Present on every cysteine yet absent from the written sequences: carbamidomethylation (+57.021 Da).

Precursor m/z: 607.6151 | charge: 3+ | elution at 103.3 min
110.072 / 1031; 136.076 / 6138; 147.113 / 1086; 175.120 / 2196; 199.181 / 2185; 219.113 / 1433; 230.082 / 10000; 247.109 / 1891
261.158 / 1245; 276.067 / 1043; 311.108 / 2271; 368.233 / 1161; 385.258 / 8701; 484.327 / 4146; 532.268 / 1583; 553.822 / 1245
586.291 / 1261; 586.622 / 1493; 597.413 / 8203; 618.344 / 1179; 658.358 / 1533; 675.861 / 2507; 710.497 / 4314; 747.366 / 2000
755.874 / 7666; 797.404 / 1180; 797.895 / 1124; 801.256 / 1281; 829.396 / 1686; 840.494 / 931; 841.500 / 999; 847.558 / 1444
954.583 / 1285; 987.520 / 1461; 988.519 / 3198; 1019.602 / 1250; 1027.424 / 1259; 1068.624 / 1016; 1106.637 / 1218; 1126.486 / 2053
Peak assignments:
175.120 y1
385.258 y3
484.327 y4
597.413 y5
710.497 y6
847.558 y7
1019.602 y9
1106.637 y10
553.822 y10 2+
618.344 y11 2+
675.861 y12 2+
755.874 y13 2+
829.396 y14 2+
311.108 b2
368.233 y3-NH3
747.366 y13-NH3 2+
247.109 b2-CH4SO
276.067 CD internal
110.072 imm(H)
136.076 imm(Y)
Ranked matches:
- YM[+15.9949]CDESGDHLLVPLR [0.99]
Error: +0.1 ppm
Matched intensity: 62%
From protein: Regulator of chromosome condensation (ran-3, Q18211)
Organism: Caenorhabditis elegans
Order not fixed by the main ion series: G7-D8, P13-L14

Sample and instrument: Biological source: Caenorhabditis elegans. Digestion: trypsin. Instrument: Orbitrap Fusion Lumos; fragmentation: HCD.